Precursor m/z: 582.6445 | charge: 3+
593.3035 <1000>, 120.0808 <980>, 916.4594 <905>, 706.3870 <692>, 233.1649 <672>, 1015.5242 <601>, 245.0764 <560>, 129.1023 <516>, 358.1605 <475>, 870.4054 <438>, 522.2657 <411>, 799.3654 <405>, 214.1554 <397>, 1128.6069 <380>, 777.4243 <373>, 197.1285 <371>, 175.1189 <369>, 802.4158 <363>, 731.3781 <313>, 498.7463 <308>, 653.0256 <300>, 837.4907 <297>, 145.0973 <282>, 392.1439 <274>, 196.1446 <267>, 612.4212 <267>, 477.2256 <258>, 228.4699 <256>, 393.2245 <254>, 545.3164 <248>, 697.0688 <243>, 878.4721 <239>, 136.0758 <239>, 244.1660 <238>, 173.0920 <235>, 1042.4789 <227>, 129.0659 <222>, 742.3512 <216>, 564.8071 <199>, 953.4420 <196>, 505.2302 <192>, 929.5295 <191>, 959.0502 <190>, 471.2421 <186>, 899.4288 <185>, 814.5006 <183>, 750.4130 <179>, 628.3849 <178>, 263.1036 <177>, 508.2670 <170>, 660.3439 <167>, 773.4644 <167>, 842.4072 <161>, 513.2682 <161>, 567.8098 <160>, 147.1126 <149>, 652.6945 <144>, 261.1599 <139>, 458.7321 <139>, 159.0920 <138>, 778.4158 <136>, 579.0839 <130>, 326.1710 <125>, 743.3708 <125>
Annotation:
* 120.0808 = imm F
* 916.4594 = y8
* 233.1649 = a2
* 1015.5242 = y9
* 358.1605 = int DEI
* 1128.6069 = y10
* 175.1189 = y1
* 802.4158 = y7
* 731.3781 = y6
* 392.1439 = int FDE
* 545.3164 = y4
* 564.8071 = y10 2+
* 505.2302 = b4
* 471.2421 = int DEIL
* 899.4288 = y8-NH3
* 508.2670 = y9 2+
* 660.3439 = y5
* 261.1599 = b2
* 458.7321 = y8 2+
Interpretation: IFDEILVNAADNKQR [99%]
Formula: C76H124N22O25
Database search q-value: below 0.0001
Observed mass: 1744.912 Da
Residues whose order the peaks leave open: I1-F2, D3-E4, N12-Q14

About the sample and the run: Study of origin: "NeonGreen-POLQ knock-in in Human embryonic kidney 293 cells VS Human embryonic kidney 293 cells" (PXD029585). The specimen is from Homo sapiens. Conditions of this sample: strain: HEK-293T; material: nuclear extract; extract: mNeonGreen-Trap immunoprecipitation. The protease used was trypsin. Instrument = Orbitrap Exploris 480; fragmentation = HCD.